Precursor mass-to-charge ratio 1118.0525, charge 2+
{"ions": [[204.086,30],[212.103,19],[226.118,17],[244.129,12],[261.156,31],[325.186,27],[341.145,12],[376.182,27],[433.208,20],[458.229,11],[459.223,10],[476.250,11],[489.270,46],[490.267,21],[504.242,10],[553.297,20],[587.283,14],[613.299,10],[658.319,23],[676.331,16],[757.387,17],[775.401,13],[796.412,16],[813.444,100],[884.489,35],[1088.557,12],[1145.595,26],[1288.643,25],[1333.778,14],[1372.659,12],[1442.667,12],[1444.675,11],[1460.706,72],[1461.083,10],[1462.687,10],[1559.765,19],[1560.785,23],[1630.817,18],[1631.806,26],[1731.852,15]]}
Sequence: FGLDATAVGDE(me)GGFAPNILDNK, highly likely
Mods: methylation on E11
Elemental formula: C99H151N25O34
Bond coverage: 13 of 21
Labelled peaks: 212.103 int. PN, 244.129 y2-17, 261.156 y2, 325.186 int. PNI, 376.182 y3, 433.208 b4, 476.250 a5, 489.270 y4, 504.242 b5, 553.297 int. PNILD, 587.283 b6-18, 658.319 b7-18, 676.331 b7, 757.387 b8-18, 775.401 b8, 796.412 y7-17, 813.444 y7, 884.489 y8, 1088.557 y10, 1145.595 y11, 1288.643 y12, 1442.667 y14-18, 1460.706 y14, 1559.765 y15, 1630.817 y16, 1731.852 y17

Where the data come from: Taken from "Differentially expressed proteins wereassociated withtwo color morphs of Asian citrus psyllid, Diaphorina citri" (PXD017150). The sample derives from Diaphorina citri. The study compares protein profiles of blue and non-blue (gray and yellow) color morphs of the Asian citrus psyllid, which differ in flight capacity and in how efficiently they transmit the Huanglongbing-associated bacterium. It also asks how infection with that bacterium changes the abundance of immunity-related proteins in each morph. The sample was digested using trypsin. Acquisition was done on Q Exactive.